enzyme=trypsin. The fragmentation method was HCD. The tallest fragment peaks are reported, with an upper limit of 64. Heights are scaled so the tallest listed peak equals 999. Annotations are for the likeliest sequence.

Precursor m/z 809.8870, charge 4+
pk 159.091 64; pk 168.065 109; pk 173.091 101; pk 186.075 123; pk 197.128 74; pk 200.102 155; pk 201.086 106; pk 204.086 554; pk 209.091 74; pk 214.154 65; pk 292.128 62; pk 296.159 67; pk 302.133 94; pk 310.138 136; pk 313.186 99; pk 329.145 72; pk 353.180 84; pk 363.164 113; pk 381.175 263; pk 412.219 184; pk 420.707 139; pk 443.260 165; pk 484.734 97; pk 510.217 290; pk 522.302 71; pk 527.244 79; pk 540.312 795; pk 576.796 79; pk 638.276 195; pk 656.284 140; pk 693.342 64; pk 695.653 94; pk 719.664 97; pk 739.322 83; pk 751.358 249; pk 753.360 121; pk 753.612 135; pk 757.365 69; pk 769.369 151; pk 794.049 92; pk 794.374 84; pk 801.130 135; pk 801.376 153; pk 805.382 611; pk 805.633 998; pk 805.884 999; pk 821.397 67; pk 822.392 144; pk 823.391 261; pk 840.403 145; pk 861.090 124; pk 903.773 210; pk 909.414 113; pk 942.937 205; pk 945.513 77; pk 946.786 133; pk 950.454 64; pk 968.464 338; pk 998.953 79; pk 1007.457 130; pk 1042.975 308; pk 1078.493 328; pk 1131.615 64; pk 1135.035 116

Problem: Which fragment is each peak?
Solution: 173.091 = internal-TA; 200.102 = internal-AQ; 201.086 = internal-AE; 209.091 = b_2-H2O; 302.133 = internal-TAE; 310.138 = b_3-H2O; 313.186 = internal-QLA; 329.145 = internal-AEQ; 381.175 = b_4-H2O; 443.260 = y_4; 510.217 = b_5-H2O; 527.244 = internal-PTAEQ; 540.312 = y_5; 638.276 = b_6-H2O; 656.284 = b_6; 695.653 = y_18+++; 751.358 = b_7-H2O; 753.360 = y_27++++; 753.612 = y_27++++ 13C; 769.369 = b_7; 805.382 = p-H2O++++; 805.633 = p-NH3++++; 805.884 = p-NH3++++ 13C; 821.397 = y_14++; 822.392 = b_8-H2O; 823.391 = y_22+++; 840.403 = b_8; 861.090 = y_23+++; 903.773 = y_24+++; 942.937 = y_16++; 945.513 = y_8; 946.786 = y_25+++; 950.454 = b_9-H2O; 968.464 = b_9; 998.953 = y_17-NH3++; 1007.457 = y_17++; 1042.975 = y_18++; 1078.493 = y_19++; 1131.615 = y_10; 1135.035 = y_20++

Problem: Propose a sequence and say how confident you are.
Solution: EPTAEQLAQIAAENEEDEHSVNYKPPAQK, 0.99